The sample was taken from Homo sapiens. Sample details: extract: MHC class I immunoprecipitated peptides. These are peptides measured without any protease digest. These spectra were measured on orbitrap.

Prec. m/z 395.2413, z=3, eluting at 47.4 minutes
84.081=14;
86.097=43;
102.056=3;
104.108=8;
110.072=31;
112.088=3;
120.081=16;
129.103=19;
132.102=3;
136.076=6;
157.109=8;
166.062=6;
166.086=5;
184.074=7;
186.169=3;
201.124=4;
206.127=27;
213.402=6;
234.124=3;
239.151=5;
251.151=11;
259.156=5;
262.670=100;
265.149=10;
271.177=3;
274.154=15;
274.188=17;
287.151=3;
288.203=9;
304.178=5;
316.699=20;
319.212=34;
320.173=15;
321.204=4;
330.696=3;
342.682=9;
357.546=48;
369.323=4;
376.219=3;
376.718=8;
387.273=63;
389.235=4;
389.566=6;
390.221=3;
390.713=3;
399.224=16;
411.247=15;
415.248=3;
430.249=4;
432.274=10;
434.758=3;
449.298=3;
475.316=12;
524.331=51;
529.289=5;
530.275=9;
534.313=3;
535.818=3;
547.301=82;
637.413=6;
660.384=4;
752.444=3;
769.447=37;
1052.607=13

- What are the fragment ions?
  132.102 = y(1), 288.203 = y(2), 387.273 = y(3), 524.331 = y(4), 262.670 = y(4)²⁺, 637.413 = y(5), 319.212 = y(5)²⁺, 752.444 = y(6), 304.178 = b(2), 432.274 = b(3), 547.301 = b(4), 274.154 = b(4)²⁺, 660.384 = b(5), 330.696 = b(5)²⁺, 399.224 = b(6)²⁺, 1052.607 = b(8), 271.177 = y(2)-NH3, 287.151 = b(2)-NH3, 415.248 = b(3)-NH3, 529.289 = b(4)-H2O, 530.275 = b(4)-NH3, 265.149 = b(4)-H2O²⁺, 390.221 = b(6)-H2O²⁺, 390.713 = b(6)-NH3²⁺, 389.235 = p-H2O³⁺, 389.566 = p-NH3³⁺, 251.151 = int. IH, 84.081 = immonium K-NH3, 86.097 = immonium L/I, 110.072 = immonium H, 112.088 = immonium R-NH3, 120.081 = immonium F

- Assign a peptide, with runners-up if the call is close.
  RFKDIHVRL, firm